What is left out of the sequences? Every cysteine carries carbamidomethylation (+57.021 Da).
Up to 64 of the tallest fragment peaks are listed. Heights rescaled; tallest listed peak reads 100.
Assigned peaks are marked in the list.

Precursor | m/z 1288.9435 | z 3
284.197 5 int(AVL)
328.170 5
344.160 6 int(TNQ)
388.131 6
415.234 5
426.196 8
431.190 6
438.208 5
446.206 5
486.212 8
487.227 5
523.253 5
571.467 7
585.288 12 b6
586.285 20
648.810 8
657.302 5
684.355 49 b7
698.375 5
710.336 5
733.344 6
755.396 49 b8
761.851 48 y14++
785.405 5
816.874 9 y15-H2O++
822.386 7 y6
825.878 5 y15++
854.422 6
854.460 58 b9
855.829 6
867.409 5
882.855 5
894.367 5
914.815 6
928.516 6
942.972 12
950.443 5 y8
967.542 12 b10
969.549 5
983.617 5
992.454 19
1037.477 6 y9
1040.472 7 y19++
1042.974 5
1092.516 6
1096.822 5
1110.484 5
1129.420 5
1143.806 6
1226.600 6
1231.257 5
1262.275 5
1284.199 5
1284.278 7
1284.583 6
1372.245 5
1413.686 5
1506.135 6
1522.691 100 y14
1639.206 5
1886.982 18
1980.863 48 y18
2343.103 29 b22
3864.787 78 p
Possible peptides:
1. IDGEAVVAVLDTETGEWVDTNQPETSASGANRQNQY: probable
PTMs: none
Chemical formula: C162H250N46O64
Calculated monoisotopic mass: 3863.7722 Da
Error: +9.4 ppm
Bonds covered: 12 of 35
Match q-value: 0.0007
Residues the ladder does not order: I1-V6, D11-W17, D19-N21, P23-A27, G29-A30, N31-Y36

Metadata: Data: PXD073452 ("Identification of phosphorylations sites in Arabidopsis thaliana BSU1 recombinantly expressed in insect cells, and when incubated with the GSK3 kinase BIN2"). The sample was prepared from Arabidopsis thaliana. Protease used: chymotrypsin.